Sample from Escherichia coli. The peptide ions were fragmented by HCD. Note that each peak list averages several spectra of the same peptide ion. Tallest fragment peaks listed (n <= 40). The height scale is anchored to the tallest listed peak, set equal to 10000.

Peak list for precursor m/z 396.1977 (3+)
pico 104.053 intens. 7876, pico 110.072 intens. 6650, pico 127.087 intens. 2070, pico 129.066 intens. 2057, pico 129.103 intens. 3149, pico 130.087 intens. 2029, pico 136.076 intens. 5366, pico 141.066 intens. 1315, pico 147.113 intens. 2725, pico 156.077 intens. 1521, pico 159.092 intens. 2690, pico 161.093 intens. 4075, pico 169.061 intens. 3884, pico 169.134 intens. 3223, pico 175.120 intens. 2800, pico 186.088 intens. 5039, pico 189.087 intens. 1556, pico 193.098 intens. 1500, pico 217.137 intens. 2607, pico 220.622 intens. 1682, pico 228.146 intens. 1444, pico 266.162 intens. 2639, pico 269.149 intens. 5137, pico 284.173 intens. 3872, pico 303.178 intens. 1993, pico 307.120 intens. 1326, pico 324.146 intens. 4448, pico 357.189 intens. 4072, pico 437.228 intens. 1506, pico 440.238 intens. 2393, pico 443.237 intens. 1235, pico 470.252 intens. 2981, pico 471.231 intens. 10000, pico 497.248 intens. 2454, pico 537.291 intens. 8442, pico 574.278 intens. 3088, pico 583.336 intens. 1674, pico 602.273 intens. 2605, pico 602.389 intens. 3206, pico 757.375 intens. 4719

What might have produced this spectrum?
GQLMGYPHGAR
Match confidence: very strong

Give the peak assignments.
M immonium (104.05) | H immonium (110.07) | int. GA (129.07) | Y immonium (136.08) | b2-NH3 (169.06) | y1 (175.12) | b2 (186.09) | y4++ (220.62) | y2-H2O (228.15) | y5++ (269.15) | y3 (303.18) | y4 (440.24) | y5 (537.29) | y7 (757.38)